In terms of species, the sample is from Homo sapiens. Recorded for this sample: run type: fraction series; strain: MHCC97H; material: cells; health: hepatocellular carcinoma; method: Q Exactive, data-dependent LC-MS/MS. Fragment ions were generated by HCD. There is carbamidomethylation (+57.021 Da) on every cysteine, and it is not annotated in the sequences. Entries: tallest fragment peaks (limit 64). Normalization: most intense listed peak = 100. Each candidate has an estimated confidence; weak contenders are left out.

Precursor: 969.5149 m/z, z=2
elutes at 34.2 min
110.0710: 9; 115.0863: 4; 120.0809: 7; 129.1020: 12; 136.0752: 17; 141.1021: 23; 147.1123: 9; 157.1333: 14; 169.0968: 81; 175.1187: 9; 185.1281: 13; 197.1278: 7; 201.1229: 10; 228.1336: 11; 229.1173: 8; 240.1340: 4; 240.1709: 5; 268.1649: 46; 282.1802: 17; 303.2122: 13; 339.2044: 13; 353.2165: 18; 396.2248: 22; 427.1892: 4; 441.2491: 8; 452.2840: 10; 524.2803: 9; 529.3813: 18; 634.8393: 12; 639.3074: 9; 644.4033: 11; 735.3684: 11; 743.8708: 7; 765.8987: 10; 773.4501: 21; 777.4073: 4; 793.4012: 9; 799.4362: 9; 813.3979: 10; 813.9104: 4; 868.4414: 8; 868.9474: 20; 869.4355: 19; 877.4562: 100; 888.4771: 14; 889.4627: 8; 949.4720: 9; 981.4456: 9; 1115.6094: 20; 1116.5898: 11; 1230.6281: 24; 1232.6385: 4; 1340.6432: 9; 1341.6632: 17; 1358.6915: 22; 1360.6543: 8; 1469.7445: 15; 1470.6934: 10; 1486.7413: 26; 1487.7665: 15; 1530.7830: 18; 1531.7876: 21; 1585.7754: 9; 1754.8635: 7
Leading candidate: ALPAVQQN(deam)NLDEDLIRK
Match confidence: 80%
Alternative assignments: ALPAVQQNN(deam)LDEDLIRK [20%]
Positional isomers that this scan does not fully resolve.
Source protein: Ubiquitin-like modifier-activating enzyme 1 (UBA1, P22314) | Position in protein: 369-385 | Precursor neutral mass: 1937.015 Da
Assigned peaks for the first candidate: 129.1020 = y1-H2O, 141.1021 = int PA-CO, 147.1123 = y1, 157.1333 = a2, 169.0968 = int PA, 185.1281 = b2, 201.1229 = int LD-CO, 228.1336 = int VQ, 229.1173 = int LD, 268.1649 = int PAV, 282.1802 = b3, 303.2122 = y2, 353.2165 = b4, 396.2248 = int PAVQ, 452.2840 = b5, 524.2803 = int PAVQQ, 529.3813 = y4, 639.3074 = int PAVQQN(deam), 644.4033 = y5, 735.3684 = y12-NH3^2+, 743.8708 = y12^2+, 773.4501 = y6, 793.4012 = y13^2+, 868.4414 = y15-H2O^2+, 868.9474 = y15-NH3^2+, 877.4562 = y15^2+, 888.4771 = y7, 1115.6094 = y9, 1230.6281 = y10, 1341.6632 = y11-NH3, 1358.6915 = y11, 1486.7413 = y12